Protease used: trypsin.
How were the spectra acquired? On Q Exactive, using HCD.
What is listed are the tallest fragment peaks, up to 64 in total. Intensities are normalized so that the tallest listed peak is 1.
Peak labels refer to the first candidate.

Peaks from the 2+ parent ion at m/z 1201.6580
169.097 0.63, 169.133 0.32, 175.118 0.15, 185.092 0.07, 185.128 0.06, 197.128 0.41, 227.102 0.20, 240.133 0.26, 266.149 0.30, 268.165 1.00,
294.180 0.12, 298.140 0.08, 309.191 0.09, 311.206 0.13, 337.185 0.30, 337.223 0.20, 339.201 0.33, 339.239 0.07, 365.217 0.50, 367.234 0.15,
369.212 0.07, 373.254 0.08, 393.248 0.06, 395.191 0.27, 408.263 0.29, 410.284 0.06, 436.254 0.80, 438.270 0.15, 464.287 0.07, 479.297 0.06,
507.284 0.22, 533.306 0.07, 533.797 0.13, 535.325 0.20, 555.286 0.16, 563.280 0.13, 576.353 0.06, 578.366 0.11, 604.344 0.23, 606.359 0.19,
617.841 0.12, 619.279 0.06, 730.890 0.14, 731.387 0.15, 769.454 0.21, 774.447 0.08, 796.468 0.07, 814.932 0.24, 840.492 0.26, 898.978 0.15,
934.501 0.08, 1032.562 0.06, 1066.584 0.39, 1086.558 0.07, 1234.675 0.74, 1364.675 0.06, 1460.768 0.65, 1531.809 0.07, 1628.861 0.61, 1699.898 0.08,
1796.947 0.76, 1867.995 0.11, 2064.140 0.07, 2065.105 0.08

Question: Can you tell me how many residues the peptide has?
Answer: Its length is 25 residues.

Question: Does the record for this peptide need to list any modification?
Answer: No modifications to list.

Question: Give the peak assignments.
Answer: 175.118 (y1 +R) | 373.254 (y3 +VV) | 769.454 (y7) | 840.492 (y8 +A) | 1066.584 (y10 +PE) | 1234.675 (y12 +PA) | 617.841 (y12^2) | 1460.768 (y14 +PE) | 730.890 (y14^2) | 1531.809 (y15 +A) | 1628.861 (y16 +P) | 814.932 (y16^2) | 1699.898 (y17 +A) | 1796.947 (y18 +P) | 898.978 (y18^2) | 1867.995 (y19 +A) | 934.501 (y19^2) | 1032.562 (y21^2 +PV) | 268.165 (b3 +VAP) | 339.201 (b4 +A) | 436.254 (b5 +P) | 535.325 (b6 +V) | 606.359 (b7 +A) | 774.447 (b9 +PA) | 311.206 (a4) | 578.366 (a7) | 169.097 (internal AP) | 169.133 (internal PV-CO) | 197.128 (internal PV) | 227.102 (internal PE) | 240.133 (internal APA) | 266.149 (internal PAP) | 298.140 (internal APE) | 337.185 (internal APAP) | 365.217 (internal PAPV) | 395.191 (internal PAPE) | 533.306 (internal PAPVAP) | 563.280 (internal PAPAPE) | 731.387 (y14^2 iso1)

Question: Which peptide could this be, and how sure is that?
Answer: VAPAPVAPAPAPEPAPEAPVAEVVR [98%]